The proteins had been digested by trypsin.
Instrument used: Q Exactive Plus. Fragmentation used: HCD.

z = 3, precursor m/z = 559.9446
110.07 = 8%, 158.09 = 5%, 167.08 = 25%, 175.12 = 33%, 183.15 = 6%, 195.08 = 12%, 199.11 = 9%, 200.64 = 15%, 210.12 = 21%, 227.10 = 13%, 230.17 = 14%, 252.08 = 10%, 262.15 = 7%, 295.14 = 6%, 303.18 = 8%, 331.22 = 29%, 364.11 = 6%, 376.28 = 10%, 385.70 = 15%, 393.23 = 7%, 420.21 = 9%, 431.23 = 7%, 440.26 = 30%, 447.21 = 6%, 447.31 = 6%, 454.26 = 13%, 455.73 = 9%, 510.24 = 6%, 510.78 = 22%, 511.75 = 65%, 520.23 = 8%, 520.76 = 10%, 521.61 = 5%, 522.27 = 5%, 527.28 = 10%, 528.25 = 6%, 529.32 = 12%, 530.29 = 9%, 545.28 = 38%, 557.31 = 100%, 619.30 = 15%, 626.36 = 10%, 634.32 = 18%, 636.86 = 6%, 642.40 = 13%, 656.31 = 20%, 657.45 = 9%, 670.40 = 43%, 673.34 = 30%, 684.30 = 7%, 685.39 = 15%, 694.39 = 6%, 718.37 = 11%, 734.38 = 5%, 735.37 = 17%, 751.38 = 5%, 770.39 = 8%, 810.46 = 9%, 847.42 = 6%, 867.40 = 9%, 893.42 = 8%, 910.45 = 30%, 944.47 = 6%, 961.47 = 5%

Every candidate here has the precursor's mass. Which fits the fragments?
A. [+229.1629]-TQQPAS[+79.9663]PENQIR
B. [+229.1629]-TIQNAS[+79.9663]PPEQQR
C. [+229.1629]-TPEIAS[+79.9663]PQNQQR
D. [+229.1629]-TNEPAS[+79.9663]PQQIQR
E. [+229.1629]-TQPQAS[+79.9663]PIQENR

C ([+229.1629]-TPEIAS[+79.9663]PQNQQR).

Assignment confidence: high
Explained peaks:
158.09	y1-17
175.12	y1
199.11	int PE-28
227.10	int PE
230.17	intact tag
303.18	y2
331.22	b1
385.70	y6^2
420.21	y7-98^2
431.23	y3
455.73	y8-98^2
527.28	precursor-98^3
528.25	y4-17
529.32	a3
545.28	y4
557.31	b3
642.40	a4
656.31	y5-17
670.40	b4
673.34	y5
770.39	y6
810.46	b6-98
910.45	y8-98